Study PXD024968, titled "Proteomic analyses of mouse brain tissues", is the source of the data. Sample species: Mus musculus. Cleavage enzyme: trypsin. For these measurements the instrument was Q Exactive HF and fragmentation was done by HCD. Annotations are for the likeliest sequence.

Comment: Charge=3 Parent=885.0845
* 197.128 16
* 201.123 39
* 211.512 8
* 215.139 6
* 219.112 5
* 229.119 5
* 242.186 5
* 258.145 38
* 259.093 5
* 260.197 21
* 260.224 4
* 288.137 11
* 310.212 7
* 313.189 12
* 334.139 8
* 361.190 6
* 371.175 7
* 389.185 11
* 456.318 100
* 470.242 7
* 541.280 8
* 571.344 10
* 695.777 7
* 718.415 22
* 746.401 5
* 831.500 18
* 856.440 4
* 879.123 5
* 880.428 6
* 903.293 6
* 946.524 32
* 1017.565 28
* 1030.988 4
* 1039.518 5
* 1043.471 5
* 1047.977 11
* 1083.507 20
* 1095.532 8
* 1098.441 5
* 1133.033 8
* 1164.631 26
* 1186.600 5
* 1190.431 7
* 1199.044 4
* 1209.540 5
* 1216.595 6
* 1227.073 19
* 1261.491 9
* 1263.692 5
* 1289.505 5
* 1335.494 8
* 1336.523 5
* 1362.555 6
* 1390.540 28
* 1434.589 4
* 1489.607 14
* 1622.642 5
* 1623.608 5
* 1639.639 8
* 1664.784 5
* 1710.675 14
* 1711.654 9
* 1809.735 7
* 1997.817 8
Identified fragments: 260.197 = y2 +IK | 456.318 = y4 +PV | 571.344 = y5 +D | 718.415 = y6 +F | 831.500 = y7 +L | 946.524 = y8 +D | 1017.565 = y9 +A | 1164.631 = y10 +F | 1263.692 = y11 +V | 1047.977 = y18++ | 1083.507 = y19++ +A | 1133.033 = y20++ +V | 1227.073 = y22++ +GM | 201.123 = b2 +TV | 258.145 = b3 +G | 389.185 = b4 +M | 1098.441 = b11 | 1261.491 = b12 +Y | 1390.540 = b13 +E | 1489.607 = b14 +V | 242.186 = y2-H2O | 371.175 = b4-H2O | 470.242 = b5-H2O | 541.280 = b6-H2O | 361.190 = a4 | 1362.555 = a13 | 197.128 = PV internal | 219.112 = FA internal | 229.119 = EV internal | 288.137 = VGM internal | 310.212 = PVI internal | 334.139 = FAD internal
Proposed peptides:
1) TVGMVAGDEESYEVFADLFDPVIK plus a sodium ion in place of a proton (+21.982 Da), site not determined | 0.90
Protein match: Creatine kinase S-type, mitochondrial (Ckmt2, Q6P8J7)
Residues: 105-128